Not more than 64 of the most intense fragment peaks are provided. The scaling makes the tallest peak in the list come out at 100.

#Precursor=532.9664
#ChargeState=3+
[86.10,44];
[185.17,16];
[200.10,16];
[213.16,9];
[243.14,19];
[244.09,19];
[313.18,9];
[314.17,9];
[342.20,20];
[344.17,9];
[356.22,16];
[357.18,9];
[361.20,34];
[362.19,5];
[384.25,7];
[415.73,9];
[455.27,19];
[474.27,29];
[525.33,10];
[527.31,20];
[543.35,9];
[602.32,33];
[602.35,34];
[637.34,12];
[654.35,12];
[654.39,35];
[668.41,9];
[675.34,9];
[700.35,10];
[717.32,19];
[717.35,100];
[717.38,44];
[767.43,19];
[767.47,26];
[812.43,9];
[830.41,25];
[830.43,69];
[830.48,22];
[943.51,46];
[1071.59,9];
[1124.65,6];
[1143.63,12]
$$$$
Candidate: VLELAQLLDQIWR
Posterior probability: 0.99
Modifications: none; Elemental formula: C74H121N19O20; Calculated monoisotopic mass: 1595.9035 Da; Backbone bonds with an ion: 9 of 12; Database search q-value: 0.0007; Measured neutral mass: 1595.877 Da
Assigned peaks: 86.10 [imm(L/I)], 717.38 [y5], 654.39 [b6], 361.20 [y2], 602.35 [y4], 474.27 [y3], 767.47 [b7], 342.20 [b3], 356.22 [internal-LEL], 185.17 [a2], 700.35 [y5-NH3], 213.16 [b2], 812.43 [y6-H2O], 314.17 [internal-ELA], 344.17 [y2-NH3], 415.73 [y6(2+)], 1071.59 [y8]

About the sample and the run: The sample was taken from Homo sapiens. Sample details: strain: 201B7 induced pluripotent stem cell line (passage 32); material: cell lysate tryptic digest. The proteins underwent trypsin digestion. Recorded on TripleTOF 5600.